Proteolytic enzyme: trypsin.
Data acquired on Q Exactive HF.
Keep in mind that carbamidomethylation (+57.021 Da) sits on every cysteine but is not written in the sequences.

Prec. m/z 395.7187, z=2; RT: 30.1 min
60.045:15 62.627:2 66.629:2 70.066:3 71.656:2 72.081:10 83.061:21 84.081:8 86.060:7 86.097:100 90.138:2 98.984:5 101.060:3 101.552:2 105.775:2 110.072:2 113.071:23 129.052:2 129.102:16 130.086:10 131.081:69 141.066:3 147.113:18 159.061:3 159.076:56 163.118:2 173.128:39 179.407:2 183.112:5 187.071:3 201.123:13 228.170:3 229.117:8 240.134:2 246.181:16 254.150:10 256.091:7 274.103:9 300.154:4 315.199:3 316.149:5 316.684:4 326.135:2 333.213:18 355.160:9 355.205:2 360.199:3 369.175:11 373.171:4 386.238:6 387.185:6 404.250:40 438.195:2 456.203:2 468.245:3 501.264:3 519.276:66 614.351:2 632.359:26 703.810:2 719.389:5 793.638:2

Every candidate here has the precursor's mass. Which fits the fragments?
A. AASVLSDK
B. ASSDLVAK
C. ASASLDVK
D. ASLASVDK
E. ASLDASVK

Final answer: E, ASLDASVK. Ion matches (b and y): 3 for A, 6 for B, 7 for C, 7 for D and 11 for E.

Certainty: confident, 99%
Ion assignments: y1 +K at 147.113; y2 +V at 246.181; y3 +S at 333.213; y4 +A at 404.250; y5 +D at 519.276; y6 +L at 632.359; y6²⁺ at 316.684; y7 +S at 719.389; y7²⁺ at 360.199; b2 +AS at 159.076; b4 +LD at 387.185; y1-H2O at 129.102; y1-NH3 at 130.086; y2-H2O at 228.170; y3-H2O at 315.199; y4-H2O at 386.238; y5-H2O at 501.264; y6-H2O at 614.351; b2-H2O at 141.066; b3-H2O at 254.150; b4-H2O at 369.175; a2 at 131.081; internal-SL-CO at 173.128; internal-SL-H2O at 183.112; internal-DA at 187.071; internal-SL at 201.123; internal-LD at 229.117; internal-DAS-H2O at 256.091; internal-DAS at 274.103; internal-LDA at 300.154; internal-SLD at 316.149; internal-DASV at 373.171; imm S at 60.045; imm V at 72.081; imm K-NH3 at 84.081; imm L/I at 86.097